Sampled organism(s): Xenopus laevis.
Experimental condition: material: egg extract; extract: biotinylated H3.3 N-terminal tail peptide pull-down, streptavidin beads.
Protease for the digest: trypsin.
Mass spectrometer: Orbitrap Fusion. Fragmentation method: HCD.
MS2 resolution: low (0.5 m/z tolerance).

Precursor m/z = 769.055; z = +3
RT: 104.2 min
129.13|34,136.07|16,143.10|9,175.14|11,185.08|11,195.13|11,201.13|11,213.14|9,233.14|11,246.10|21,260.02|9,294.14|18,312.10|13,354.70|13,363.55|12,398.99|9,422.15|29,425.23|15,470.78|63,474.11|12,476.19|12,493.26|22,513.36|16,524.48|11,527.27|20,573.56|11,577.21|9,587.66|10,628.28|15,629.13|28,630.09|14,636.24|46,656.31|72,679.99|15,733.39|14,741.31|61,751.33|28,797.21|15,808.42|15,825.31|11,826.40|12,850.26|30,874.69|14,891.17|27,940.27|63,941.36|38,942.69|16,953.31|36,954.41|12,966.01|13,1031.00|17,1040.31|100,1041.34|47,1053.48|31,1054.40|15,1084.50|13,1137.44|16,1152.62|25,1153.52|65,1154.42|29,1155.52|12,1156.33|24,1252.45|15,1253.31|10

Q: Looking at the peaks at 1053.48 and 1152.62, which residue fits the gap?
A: The gap equals 99.14 and corresponds to valine (V), which has a residue mass of 99.07.

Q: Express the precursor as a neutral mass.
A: Neutral mass: 2304.143 Da; formula: (m/z − 1.00728) × 3.

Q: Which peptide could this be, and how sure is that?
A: GGLKEGSPVDLVLSCVDNFEAR
Match confidence: 99%
Other possibilities: none close

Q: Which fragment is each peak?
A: y1 = 175.14; y2 = 246.10; y5 = 636.24; y6 = 751.33; y7 = 850.26; y8 = 953.31; y9 = 1040.31; y10 = 1153.52; y11 = 1252.45; y13^2+ = 741.31; b7 = 629.13; b8^2+ = 363.55; b9 = 825.31; b10 = 940.27; b10^2+ = 470.78; b11 = 1053.48; b11^2+ = 527.27; b12 = 1152.62; b19^2+ = 966.01; b9-NH3 = 808.42; b17-H2O^2+ = 826.40; y10^2+ or b12^2+ = 577.21; b7 iso1 = 630.09; b10 iso1 = 941.36; y8 iso1 = 954.41; y9 iso1 = 1041.34; b11 iso1 = 1054.40; y10 iso1 = 1154.42; y11 iso1 = 1253.31

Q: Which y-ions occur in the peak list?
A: y1, y2, y5, y6, y7, y8, y9, y10, y11 and y13.

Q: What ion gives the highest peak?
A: Ion: y9. m/z: 1040.31. Corresponds to the last 9 residues (SCVDNFEAR), charge 1+.

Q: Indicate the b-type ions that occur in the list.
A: b7, b8, b9, b10, b11, b12 and b19.

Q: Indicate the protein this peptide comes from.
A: Ubiquitin-like modifier-activating enzyme 5 (uba5, Q3KQ23), residues 161 to 182.